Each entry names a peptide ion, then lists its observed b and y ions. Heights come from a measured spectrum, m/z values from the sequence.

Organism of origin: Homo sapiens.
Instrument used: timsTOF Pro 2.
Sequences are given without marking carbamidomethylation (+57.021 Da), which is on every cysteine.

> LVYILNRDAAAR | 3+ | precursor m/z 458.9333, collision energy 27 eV
773.401 (I=7.04) (y7); 631.354 (I=19.02) (y11++); 581.820 (I=100.00) (y10++); 503.257 (I=38.04) (y5); 500.288 (I=61.28) (y9++); 443.746 (I=30.27) (y8++);
388.230 (I=7.04) (y4); 387.204 (I=44.36) (y7++); 213.160 (I=73.24) (b2)

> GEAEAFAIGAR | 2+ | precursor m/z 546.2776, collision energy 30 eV
905.484 (I=74.27) (y9); 834.447 (I=63.82) (y8); 705.404 (I=100.00) (y7); 634.367 (I=79.98) (y6); 487.299 (I=42.85) (y5); 458.188 (I=29.52) (b5);
416.262 (I=61.91) (y4); 303.178 (I=9.52) (y3); 246.156 (I=24.76) (y2)

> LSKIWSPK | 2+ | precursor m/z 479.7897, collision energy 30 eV
845.488 (I=14.37) (y7); 758.456 (I=13.79) (y6); 517.277 (I=100.00) (y4); 442.302 (I=34.47) (b4); 329.218 (I=18.40) (b3); 244.166 (I=5.75) (y2)

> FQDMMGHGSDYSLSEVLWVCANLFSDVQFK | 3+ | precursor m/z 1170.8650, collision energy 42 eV
1613.778 (I=31.37) (y13); 1545.177 (I=9.80) (b27++); 1495.643 (I=40.19) (b26++); 1469.582 (I=46.07) (b13); 1438.130 (I=50.00) (b25++); 1429.676 (I=25.49) (y25++);
1427.699 (I=21.57) (y12); 1394.614 (I=42.16) (b24++); 1332.636 (I=33.33) (y23++); 1328.630 (I=49.02) (y11); 1321.080 (I=43.14) (b23++); 1269.466 (I=47.07) (b11);
1264.538 (I=22.55) (b22++); 1260.609 (I=47.07) (y21++); 1207.516 (I=10.78) (b21++); 1171.998 (I=60.79) (b20++); 1168.600 (I=23.54) (y10); 1121.564 (I=36.28) (y19++);
1106.403 (I=11.77) (b10); 1097.563 (I=26.46) (y9); 1091.982 (I=25.49) (b19++); 1078.048 (I=50.00) (y18++); 1042.448 (I=62.74) (b18++); 1021.506 (I=10.78) (y17++);
991.376 (I=9.80) (b9); 983.520 (I=56.88) (y8); 949.408 (I=40.19) (b17++); 892.866 (I=35.30) (b16++); 870.436 (I=26.46) (y7); 863.935 (I=9.80) (y14++);
847.323 (I=30.40) (b7); 843.332 (I=40.19) (b15++); 807.393 (I=26.46) (y13++); 723.367 (I=46.07) (y6); 714.353 (I=73.54) (y12++); 710.264 (I=34.30) (b6);
664.819 (I=26.46) (y11++); 636.335 (I=54.88) (y5); 522.202 (I=22.55) (b4); 521.308 (I=26.46) (y4); 422.240 (I=100.00) (y3); 391.161 (I=20.59) (b3);
294.181 (I=66.65) (y2)

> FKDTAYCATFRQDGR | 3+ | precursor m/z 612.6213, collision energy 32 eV
844.894 (I=23.22) (y14++); 780.847 (I=76.81) (y13++); 778.395 (I=9.82) (y6); 726.346 (I=8.93) (b6); 723.333 (I=100.00) (y12++); 672.809 (I=34.81) (y11++);
637.291 (I=9.82) (y10++); 631.327 (I=37.50) (y5); 555.759 (I=25.90) (y9++); 529.734 (I=33.03) (b9++); 475.744 (I=25.90) (y8++); 475.226 (I=44.65) (y4);
440.225 (I=53.56) (y7++); 347.167 (I=25.00) (y3); 316.167 (I=35.72) (y5++); 276.171 (I=18.75) (b2)